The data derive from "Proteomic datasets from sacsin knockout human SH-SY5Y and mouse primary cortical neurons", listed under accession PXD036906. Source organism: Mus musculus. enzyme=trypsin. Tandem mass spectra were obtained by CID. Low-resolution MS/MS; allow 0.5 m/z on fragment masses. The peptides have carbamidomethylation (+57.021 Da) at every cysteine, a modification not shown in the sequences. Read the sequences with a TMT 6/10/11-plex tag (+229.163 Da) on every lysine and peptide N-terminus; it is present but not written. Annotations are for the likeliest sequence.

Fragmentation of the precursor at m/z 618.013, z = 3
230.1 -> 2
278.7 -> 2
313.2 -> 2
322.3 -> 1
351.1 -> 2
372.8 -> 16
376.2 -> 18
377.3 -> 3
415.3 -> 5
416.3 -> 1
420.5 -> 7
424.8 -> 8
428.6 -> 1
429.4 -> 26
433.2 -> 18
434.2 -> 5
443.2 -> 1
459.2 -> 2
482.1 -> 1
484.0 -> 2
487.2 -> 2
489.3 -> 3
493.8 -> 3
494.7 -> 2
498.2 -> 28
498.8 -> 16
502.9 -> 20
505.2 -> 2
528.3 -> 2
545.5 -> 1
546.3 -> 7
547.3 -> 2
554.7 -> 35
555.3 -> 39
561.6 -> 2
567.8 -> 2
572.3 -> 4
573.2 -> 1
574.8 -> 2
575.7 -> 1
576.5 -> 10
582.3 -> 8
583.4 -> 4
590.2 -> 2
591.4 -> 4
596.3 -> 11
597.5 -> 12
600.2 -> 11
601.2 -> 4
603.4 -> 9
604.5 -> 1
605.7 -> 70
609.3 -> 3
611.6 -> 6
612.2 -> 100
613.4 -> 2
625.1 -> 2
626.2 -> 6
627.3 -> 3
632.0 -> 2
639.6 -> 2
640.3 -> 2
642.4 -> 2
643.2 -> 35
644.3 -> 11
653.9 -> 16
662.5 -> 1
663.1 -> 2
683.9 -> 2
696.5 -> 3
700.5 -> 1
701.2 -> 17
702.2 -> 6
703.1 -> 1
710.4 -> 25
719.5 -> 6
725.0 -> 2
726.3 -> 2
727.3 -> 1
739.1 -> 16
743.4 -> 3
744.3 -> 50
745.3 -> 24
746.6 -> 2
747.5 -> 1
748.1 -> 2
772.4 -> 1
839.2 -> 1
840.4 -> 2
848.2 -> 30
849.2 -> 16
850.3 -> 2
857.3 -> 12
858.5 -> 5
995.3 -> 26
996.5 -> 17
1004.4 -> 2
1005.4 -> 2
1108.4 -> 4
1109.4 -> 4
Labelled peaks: prec-H2O 3+ = 612.2; b8 2+ = 605.7; y5 = 744.3; b7 2+ = 554.7; y4 = 643.2; b5 = 848.2; b6 2+ = 498.2; b6 = 995.3; y6 2+ = 429.4; b10 2+ = 710.4; y5 iso1 = 745.3; y7 2+ = 502.9; y2 = 433.2; y1 = 376.2; b4 = 701.2; b9 2+ = 653.9; b11 2+ = 739.1; y5 2+ = 372.8; b5 iso1 = 849.2; y6 = 857.3; y4 iso1 = 644.3; b8-H2O 2+ = 596.3; y8 2+ = 576.5; y3 = 546.3; b4 iso1 = 702.2; y4-NH3 = 626.2; y2 iso1 = 434.2; y6 iso1 = 858.5; b7 = 1108.4; b3 = 572.3; y1 iso1 = 377.3; y5-H2O = 726.3; y3-H2O = 528.3; y3 iso1 = 547.3; b3 iso1 = 573.2; y5-H2O iso1 = 727.3
Likeliest peptide: DNLEFFLTN(-17.03)LGK (0.75)